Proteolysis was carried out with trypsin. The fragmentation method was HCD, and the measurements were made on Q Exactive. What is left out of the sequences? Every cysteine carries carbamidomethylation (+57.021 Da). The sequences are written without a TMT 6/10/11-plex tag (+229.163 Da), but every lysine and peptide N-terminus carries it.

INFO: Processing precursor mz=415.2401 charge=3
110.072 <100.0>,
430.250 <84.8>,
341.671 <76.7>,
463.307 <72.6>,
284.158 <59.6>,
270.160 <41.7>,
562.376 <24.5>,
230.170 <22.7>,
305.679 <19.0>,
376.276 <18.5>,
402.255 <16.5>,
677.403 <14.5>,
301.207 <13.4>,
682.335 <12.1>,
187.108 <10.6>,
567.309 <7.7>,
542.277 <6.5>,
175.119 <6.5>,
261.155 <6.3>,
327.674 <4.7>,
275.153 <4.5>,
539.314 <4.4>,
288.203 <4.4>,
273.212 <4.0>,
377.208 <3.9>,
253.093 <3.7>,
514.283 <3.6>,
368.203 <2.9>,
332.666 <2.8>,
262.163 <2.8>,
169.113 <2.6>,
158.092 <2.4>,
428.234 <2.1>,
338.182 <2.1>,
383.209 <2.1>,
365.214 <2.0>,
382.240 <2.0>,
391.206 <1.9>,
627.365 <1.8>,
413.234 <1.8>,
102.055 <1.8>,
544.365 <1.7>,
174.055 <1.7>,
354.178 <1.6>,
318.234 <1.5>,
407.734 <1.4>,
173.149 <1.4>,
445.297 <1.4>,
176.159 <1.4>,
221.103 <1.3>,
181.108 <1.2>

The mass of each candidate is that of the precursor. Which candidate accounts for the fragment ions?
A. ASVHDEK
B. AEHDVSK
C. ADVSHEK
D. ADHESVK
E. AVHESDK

Answer: B
How many b and y ions does each candidate match? 2 for A, 12 for B, 3 for C, 5 for D and 3 for E.

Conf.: very high, 99%
Peaks accounted for: 110.072 = immonium H; 430.250 = b2; 341.671 = b4(2+); 463.307 = y2; 284.158 = b3(2+); 562.376 = y3; 230.170 = cleaved tag; 376.276 = y1; 402.255 = a2; 677.403 = y4; 301.207 = b1; 682.335 = b4; 187.108 = internal-VS; 567.309 = b3; 275.153 = b3-H2O(2+); 539.314 = a3; 273.212 = a1; 253.093 = internal-HD; 332.666 = b4-H2O(2+); 391.206 = b5(2+); 102.055 = immonium E; 544.365 = y3-H2O; 407.734 = y5(2+); 445.297 = y2-H2O